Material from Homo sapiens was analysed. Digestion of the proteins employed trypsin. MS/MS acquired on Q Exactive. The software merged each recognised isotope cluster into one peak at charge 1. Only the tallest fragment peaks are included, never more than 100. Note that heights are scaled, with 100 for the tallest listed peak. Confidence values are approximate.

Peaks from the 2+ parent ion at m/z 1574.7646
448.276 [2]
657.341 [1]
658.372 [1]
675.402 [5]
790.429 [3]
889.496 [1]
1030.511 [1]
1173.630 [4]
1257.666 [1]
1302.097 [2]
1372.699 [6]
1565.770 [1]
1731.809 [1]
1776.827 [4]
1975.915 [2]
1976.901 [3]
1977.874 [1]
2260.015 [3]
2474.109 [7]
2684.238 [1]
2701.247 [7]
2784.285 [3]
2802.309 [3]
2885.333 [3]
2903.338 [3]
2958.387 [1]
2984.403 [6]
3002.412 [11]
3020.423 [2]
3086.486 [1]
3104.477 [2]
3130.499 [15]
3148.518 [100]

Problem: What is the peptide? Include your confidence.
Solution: GKWERPFEVKDTEEEDFHVDQVTTVK
Certainty: confident
Could also be: n/a

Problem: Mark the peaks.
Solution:
  448.276 y4+
  657.341 b5+
  658.372 y6-NH3+
  675.402 y6+
  790.429 y7+
  889.496 y8+
  1030.511 b8+
  1173.630 y10+
  1257.666 b10+
  1372.699 b11+
  1565.770 prec-H2O++
  1731.809 b14+
  1776.827 y15+
  1975.915 b16+
  2260.015 b18+
  2474.109 b20+
  2684.238 b22-NH3+
  2701.247 b22+
  2784.285 b23-H2O+
  2802.309 b23+
  2885.333 b24-H2O+
  2903.338 b24+
  2984.403 b25-H2O+
  3002.412 b25+
  3148.518 prec+

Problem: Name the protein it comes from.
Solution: Alpha-1-antitrypsin (SERPINA1, P01009), residues 216 to 241.